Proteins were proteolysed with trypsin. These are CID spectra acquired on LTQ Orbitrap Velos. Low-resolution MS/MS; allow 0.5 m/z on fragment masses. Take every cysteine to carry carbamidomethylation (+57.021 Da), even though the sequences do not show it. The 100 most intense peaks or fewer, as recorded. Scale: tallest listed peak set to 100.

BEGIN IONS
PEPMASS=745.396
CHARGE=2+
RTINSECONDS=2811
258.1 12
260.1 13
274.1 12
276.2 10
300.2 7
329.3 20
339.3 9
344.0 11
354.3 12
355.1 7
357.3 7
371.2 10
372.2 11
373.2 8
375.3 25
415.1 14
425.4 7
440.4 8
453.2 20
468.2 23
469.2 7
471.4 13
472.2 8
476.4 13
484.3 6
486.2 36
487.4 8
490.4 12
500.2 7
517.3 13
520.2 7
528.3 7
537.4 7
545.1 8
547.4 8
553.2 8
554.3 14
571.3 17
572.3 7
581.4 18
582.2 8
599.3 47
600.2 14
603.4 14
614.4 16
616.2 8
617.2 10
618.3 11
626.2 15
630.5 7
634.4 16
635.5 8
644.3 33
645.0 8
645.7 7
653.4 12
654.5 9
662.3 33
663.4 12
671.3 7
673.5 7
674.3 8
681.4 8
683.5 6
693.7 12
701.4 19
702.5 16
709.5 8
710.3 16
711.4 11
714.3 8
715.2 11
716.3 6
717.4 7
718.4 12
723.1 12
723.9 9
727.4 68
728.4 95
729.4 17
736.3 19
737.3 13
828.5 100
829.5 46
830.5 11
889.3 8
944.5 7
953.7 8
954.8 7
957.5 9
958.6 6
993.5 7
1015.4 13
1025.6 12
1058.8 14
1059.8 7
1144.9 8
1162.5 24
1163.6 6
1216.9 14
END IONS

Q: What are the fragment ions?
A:
274.1 b2
440.4 y4
520.2 y5-NH3
537.4 y5
634.4 y6
635.5 y6 M+1
644.3 b6-H2O
662.3 b6
663.4 b6 M+1
736.3 precursor-H2O^2+
828.5 y8
829.5 y8 M+1
957.5 y9
958.6 y9 M+1

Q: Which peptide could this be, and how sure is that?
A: LCGTTEPPPPPPVK
Certainty: 90%

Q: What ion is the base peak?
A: m/z 828.5 is identified as y8, representing the last 8 residues (PPPPPPVK), charge 1+.

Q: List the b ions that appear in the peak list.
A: b2 and b6.

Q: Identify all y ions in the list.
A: y4, y5, y6, y8 and y9.

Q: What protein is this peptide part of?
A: Serine protease (MXAN_0587, Q1DER8), residues 324 to 337.